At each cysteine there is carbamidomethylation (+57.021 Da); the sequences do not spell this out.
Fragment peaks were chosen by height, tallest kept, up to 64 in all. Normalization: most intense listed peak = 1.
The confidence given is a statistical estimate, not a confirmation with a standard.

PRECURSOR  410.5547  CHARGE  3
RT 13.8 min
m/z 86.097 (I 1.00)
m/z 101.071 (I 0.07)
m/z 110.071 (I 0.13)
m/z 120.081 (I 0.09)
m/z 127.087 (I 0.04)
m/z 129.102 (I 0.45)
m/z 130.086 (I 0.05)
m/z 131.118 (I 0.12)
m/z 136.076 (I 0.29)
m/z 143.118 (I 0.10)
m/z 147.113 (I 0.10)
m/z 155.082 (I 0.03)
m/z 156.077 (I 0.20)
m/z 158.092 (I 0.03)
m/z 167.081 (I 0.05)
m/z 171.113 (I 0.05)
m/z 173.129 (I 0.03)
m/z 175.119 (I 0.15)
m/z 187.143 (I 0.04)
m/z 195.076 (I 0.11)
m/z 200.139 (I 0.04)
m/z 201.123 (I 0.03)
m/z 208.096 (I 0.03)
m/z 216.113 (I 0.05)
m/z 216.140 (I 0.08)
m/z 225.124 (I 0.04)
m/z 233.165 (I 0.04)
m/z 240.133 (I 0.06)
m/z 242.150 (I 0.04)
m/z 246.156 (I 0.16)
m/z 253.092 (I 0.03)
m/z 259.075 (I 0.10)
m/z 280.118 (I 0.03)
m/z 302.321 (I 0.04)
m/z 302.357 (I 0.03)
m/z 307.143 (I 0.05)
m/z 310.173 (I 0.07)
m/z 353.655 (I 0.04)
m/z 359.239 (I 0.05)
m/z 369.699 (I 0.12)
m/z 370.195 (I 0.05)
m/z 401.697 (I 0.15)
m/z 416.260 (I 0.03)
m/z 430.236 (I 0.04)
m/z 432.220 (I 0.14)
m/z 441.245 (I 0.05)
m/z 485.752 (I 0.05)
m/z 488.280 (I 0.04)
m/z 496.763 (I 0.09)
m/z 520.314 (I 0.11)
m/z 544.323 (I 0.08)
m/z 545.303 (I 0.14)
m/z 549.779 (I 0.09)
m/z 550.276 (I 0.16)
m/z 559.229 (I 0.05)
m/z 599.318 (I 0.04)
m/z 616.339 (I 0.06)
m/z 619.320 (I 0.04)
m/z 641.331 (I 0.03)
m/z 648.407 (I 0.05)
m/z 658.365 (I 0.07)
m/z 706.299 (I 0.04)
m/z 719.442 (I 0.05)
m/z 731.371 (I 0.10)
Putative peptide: LQEKDQEIAR
Probability correct: 0.99
Modifications: none
Mass error: +0.9 ppm
Explained intensity: 35%
Backbone bonds with an ion: 8 of 9
Stretches of unproven order: L1-Q2
Explained peaks: 86.097 = immonium L/I, 101.071 = immonium Q, 158.092 = y1-NH3, 175.119 = y1, 225.124 = b2-NH3, 242.150 = b2, 246.156 = y2, 359.239 = y3, 430.236 = y7(2+), 485.752 = y8-H2O(2+), 488.280 = y4, 549.779 = y9-H2O(2+), 550.276 = y9-NH3(2+), 599.318 = y5-NH3, 616.339 = y5, 731.371 = y6

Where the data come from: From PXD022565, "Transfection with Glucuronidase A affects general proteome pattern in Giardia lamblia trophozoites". Sample origin: Giardia duodenalis assemblage B. Sample details: strain: WBC6; material: trophozoites; genotype: wild type (untransfected); medium: modified TYI-S-33. Peptides were generated by digestion with trypsin. Instrument = Q Exactive HF; fragmentation = HCD.